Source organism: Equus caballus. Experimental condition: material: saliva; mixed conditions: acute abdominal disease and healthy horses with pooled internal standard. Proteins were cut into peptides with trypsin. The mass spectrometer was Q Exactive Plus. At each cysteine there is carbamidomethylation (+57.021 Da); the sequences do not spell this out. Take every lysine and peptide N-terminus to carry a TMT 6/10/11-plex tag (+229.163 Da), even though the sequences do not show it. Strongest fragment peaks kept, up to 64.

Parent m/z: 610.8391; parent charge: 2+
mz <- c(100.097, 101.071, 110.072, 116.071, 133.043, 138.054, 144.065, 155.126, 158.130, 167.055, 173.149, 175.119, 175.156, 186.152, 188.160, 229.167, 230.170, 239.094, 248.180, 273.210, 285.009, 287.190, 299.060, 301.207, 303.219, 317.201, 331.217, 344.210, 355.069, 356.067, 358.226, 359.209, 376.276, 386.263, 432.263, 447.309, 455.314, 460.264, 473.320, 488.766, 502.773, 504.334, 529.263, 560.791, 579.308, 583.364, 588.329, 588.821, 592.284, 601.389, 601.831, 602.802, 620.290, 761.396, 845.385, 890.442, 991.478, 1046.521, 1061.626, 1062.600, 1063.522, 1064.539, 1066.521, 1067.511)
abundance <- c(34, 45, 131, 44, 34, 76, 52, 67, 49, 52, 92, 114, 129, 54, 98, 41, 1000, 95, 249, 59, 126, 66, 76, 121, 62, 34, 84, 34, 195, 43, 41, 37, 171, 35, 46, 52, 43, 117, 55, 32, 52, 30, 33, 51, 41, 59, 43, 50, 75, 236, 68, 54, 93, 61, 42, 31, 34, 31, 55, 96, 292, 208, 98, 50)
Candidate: TECPGAK (99%)
Modified residues: only the fixed ones; Formula: C46[13C]8H91N11[15N]2O16S; Monoisotopic mass: 1219.6637 Da; Precursor error: -0.0 ppm; Bonds covered: 6 of 6; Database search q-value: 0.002; Protein match: Peptidase inhibitor 3 (PI3, F6ZRN7); Protein positions: 96-102; Protein's organism: Equus caballus; Precursor neutral mass: 1219.664 Da; Cleavage: one end was not made by the enzyme
Fragment matches:
ion	m/z
tag ion	230.170
y4	601.389
y1	376.276
b2	460.264
b3	620.290
b1	331.217
prec-18^2	601.831
a1	303.219
y2	447.309
a2	432.263
imm(C(cam))	133.043
y3	504.334